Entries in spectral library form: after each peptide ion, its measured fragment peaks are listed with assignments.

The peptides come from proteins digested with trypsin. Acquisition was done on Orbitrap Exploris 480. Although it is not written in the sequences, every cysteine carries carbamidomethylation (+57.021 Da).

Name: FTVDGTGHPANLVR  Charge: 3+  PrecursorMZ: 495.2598
120.081 <854> = F immonium; 159.091 <25>;
167.092 <49> = int. GH-CO; 173.128 <144> = int. TV-CO;
174.055 <30>; 175.118 <162> = y1;
176.107 <356>; 183.113 <24> = int. TV-H2O;
186.091 <36>; 195.088 <57> = int. GH;
201.123 <31> = int. TV; 221.128 <367> = a2;
226.541 <160>; 226.573 <60>;
231.112 <146> = b2-H2O; 249.123 <161> = b2;
325.162 <48>; 335.202 <56> = y6++;
353.156 <63> = int. GTGH; 403.733 <68> = y7++;
422.178 <34>; 432.248 <33> = y8++;
440.187 <71>; 468.182 <78>;
501.316 <34> = y4; 511.278 <167> = y10++;
539.255 <82>; 559.788 <32> = y11-H2O++;
567.250 <77>; 568.794 <192> = y11++;
572.350 <57> = y5; 609.321 <29> = y12-H2O++;
618.328 <141> = y12++; 652.379 <25> = y6-NH3;
668.851 <43> = y13++; 669.403 <999> = y6;
806.460 <68> = y7; 863.483 <84> = y8;
1021.553 <48> = y10; 1136.576 <71> = y11
Confidence in the match: 0.99

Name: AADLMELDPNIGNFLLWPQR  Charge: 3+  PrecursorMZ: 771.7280
120.081 <190> = F immonium; 132.102 <47>;
136.076 <64>; 143.082 <54> = b2;
159.091 <60> = W immonium; 183.150 <42>;
200.142 <65>; 202.675 <37>;
212.103 <75> = int. PN; 226.553 <999>;
228.134 <66> = int. NI; 258.108 <216> = b3;
325.183 <51> = int. PNI; 343.196 <47> = a4;
371.191 <58> = b4; 375.202 <61> = int. NFL;
383.203 <81> = y3-NH3; 400.229 <316> = y3;
431.727 <44>; 492.201 <43>;
586.308 <330> = y4; 673.312 <50>;
690.323 <69>; 699.392 <246> = y5;
812.475 <131> = y6; 859.374 <64>;
959.551 <82> = y7; 960.530 <51>;
1130.603 <140> = y9
Confidence in the match: 0.99